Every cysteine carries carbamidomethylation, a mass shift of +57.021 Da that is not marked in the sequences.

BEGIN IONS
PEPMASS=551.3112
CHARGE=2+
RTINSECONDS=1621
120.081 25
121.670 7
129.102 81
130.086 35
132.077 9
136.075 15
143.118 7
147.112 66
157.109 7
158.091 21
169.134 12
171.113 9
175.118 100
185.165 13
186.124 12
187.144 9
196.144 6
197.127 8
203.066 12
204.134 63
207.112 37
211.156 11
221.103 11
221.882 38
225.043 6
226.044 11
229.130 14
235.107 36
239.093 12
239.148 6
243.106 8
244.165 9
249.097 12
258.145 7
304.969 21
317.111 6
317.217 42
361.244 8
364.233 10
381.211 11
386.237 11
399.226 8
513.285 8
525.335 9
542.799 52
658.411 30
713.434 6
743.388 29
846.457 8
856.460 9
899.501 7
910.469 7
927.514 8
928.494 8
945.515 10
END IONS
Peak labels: 175.118 [y1]; 846.457 [y7]; 945.515 [y8]; 513.285 [b4]; 743.388 [b6]; 856.460 [b7]; 927.514 [b8]; 157.109 [y1-H2O]; 158.091 [y1-NH3]; 229.130 [y2-NH3]; 928.494 [y8-NH3]; 239.148 [b2-NH3]; 910.469 [b8-NH3]; 542.799 [prec-NH3 2+]
Peptide: RVQEVMIAR
Probability: 99%
Runners-up: nothing close
Modified residues: none
Precursor error: -4.2 ppm
Share of listed intensity explained: 28%
Bonds covered: 6 of 8
Protein match: Treslin (Ticrr, Q8BQ33)
Residues: 199-207
Organism: Mus musculus
Precursor neutral mass: 1100.608 Da

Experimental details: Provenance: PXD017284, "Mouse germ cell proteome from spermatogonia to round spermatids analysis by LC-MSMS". Sample organism: Mus musculus. Recorded for this sample: material: male germ cells; fraction: fraction 3. Protein digestion was performed with trypsin. MS/MS on Q Exactive HF, fragmentation by HCD.